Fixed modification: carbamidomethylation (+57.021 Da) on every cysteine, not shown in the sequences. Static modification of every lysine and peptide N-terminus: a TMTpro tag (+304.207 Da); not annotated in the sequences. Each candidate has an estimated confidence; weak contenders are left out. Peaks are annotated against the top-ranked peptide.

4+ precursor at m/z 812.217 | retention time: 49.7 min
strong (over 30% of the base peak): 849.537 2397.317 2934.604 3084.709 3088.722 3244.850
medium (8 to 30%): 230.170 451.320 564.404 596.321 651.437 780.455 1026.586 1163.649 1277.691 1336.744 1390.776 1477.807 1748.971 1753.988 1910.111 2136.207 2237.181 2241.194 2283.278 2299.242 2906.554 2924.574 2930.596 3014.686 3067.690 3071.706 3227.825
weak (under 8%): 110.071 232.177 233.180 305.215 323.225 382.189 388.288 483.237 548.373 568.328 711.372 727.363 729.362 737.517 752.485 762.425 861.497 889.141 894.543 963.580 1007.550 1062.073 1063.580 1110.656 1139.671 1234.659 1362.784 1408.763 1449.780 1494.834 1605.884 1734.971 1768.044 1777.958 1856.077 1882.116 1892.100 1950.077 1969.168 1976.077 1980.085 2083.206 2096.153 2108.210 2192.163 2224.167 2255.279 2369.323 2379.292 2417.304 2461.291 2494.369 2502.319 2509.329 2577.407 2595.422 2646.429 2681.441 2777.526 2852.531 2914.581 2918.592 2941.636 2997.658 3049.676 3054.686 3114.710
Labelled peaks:
y1+ +K	451.32
y2+ +I	564.40
y3+ +S	651.44
y4+ +T	752.49
y5+ +P	849.54
y6+ +N	963.58
y7+ +F	1110.66
y9+ +PE	1336.74
y11+ +SK	1856.08
y12+ +L	1969.17
y13+ +N	2083.21
y16+ +CEH	2509.33
b1+ +K	737.52
b3+ +CE	1026.59
b4+ +H	1163.65
b5+ +N	1277.69
b6+ +L	1390.78
b7+ +S	1477.81
b8+ +K	1910.11
b10+ +PE	2136.21
b11+ +F	2283.28
b12+ +N	2397.32
b13+ +P	2494.37
b14+ +T	2595.42
b8-H2O+	1892.10
b12-H2O+	2379.29
b14-H2O+	2577.41
b16-H2O+	2777.53
a6+	1362.78
a8+	1882.12
a10+	2108.21
a11+	2255.28
a12+	2369.32
imm(H)	110.07
whole tag	305.22
ID: KCEHNLSKPEFNPTSIK
Probability: 0.99
PTMs: only the fixed ones
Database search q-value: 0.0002
Order taken from the database: C2-E3, P9-E10

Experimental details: The sample was obtained from Rattus norvegicus. Sample details: material: hippocampus; time: young adult (8 weeks old at start); tmt mix: ethanol gavage and water gavage rats; fraction: 13. Proteolysis: trypsin. These spectra were measured on Q Exactive HF.